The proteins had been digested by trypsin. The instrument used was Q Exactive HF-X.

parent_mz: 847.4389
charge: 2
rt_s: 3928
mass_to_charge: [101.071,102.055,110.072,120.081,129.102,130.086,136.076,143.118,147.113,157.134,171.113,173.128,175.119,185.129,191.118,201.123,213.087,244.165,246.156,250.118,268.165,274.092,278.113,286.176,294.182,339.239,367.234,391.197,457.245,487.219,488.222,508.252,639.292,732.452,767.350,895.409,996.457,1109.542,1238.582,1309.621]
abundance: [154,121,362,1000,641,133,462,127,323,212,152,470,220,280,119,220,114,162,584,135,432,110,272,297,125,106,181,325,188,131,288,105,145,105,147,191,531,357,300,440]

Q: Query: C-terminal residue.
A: Arginine, symbol R.

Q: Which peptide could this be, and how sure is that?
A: {"ALTVAELTQQMFDAR": "probable"}

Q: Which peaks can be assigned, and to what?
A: 101.071 immonium Q, 102.055 immonium E, 120.081 immonium F, 143.118 internal VA-CO, 157.134 a2, 171.113 internal VA, 173.128 internal TV-CO, 175.119 y1, 185.129 b2, 201.123 internal TV, 246.156 y2, 268.165 b3-H2O, 286.176 b3, 367.234 b4-H2O, 508.252 y4, 639.292 y5, 767.350 y6, 895.409 y7, 996.457 y8, 1109.542 y9, 1238.582 y10, 1309.621 y11

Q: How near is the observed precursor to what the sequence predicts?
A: The computed m/z is 847.4325; the error is therefore +7.5 ppm.

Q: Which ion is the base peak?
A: m/z 120.081 is identified as immonium F, representing the immonium ion of phenylalanine.

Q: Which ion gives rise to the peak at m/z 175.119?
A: The peak at m/z 175.119 is assigned to y1, which represents the last residue (R), charge 1+.